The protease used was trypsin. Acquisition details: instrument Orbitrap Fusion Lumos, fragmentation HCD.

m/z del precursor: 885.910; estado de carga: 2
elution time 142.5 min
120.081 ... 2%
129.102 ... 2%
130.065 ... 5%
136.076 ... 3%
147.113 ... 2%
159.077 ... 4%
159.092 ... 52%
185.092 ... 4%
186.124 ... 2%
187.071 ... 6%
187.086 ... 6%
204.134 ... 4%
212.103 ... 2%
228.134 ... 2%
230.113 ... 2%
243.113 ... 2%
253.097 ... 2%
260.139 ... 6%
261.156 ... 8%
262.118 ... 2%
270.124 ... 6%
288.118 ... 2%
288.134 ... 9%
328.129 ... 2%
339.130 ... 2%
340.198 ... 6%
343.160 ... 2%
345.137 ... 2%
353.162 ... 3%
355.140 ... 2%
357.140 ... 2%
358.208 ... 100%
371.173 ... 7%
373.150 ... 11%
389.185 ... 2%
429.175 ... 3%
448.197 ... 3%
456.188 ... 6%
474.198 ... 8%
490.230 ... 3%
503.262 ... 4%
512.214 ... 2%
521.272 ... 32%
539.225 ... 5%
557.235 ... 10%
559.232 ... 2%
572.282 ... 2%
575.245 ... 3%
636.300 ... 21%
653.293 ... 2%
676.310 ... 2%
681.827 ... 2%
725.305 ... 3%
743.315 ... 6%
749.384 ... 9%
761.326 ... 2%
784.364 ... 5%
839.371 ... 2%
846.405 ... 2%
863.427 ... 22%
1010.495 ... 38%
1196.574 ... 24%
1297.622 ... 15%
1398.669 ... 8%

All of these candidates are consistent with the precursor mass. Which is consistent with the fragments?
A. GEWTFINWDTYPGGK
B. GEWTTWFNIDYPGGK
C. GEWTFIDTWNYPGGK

Option B: GEWTTWFNIDYPGGK. b and y ions matched in the spectrum: 10 for A, 17 for B and 10 for C.

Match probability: 99%
Fragment matches: 147.11 y1; 204.13 y2; 261.16 y3; 358.21 y4; 521.27 y5; 636.30 y6; 749.38 y7; 863.43 y8; 1010.50 y9; 1196.57 y10; 1297.62 y11; 1398.67 y12; 187.07 b2; 373.15 b3; 474.20 b4; 575.25 b5; 761.33 b6; 129.10 y1-H2O; 186.12 y2-H2O; 340.20 y4-H2O; 846.41 y8-NH3; 784.36 y13-NH3++; 355.14 b3-H2O; 456.19 b4-H2O; 557.24 b5-H2O; 743.32 b6-H2O; 159.08 a2; 212.10 int. PGG; 228.13 int. NI; 260.14 int. WT-CO; 262.12 int. FN; 270.12 int. WT-H2O; 288.13 int. WT; 343.16 int. NID; 371.17 int. WTT-H2O; 389.19 int. WTT; 448.20 int. WFN; 490.23 int. FNID; 120.08 imm. F; 136.08 imm. Y; 159.09 imm. W